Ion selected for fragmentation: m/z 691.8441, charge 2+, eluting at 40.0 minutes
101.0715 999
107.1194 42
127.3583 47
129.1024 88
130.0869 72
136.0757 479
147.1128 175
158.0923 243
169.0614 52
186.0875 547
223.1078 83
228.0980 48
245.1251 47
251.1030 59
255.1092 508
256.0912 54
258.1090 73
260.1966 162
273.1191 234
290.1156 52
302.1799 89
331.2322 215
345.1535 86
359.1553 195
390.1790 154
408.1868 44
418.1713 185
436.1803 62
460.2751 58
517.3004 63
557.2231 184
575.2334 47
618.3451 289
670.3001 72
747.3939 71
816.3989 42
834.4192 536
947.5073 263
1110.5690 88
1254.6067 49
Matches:
1) [Carbamidomethyl]-AGSYLSETGEAIK: good, 85%
Elemental formula: C59H95N15O23 | Theoretical neutral mass: 1381.6725 Da | Bonds covered: 12 of 12 | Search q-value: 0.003 | Measured neutral mass: 1381.674 Da
Assignments: a1 (101.07), b2 (186.09), y8 (834.42), b3-H2O (255.11), imm(Y) (136.08), y6 (618.35), y9 (947.51), a2 (158.09), b3 (273.12), y3 (331.23), int. TGEA (359.16), b4-H2O (418.17), y1 (147.11), y2 (260.20), y10 (1110.57), y1-H2O (129.10), int. SY-CO (223.11), int. GEA (258.11), y1-NH3 (130.09), y7 (747.39), y5 (517.30), b4 (436.18), int. SY (251.10), y4 (460.28), y12 (1254.61), a3 (245.13), a4 (408.19), y8-H2O (816.40)

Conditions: The material is from Arabidopsis thaliana. The study follows Arabidopsis seed germination over 72 hours, from dry seed through 24, 36, 48, 60 and 72 hours after imbibition. It focuses on the heat-stable proteome, including late embryogenesis abundant proteins, alongside primary metabolites. Three biological replicates per time point were used for proteomics. Recorded for this sample: strain: Col-0; genotype: wild type; extract: heat-stable protein fraction. Proteolysis: trypsin. MS instrument: Q Exactive HF | fragmentation: HCD.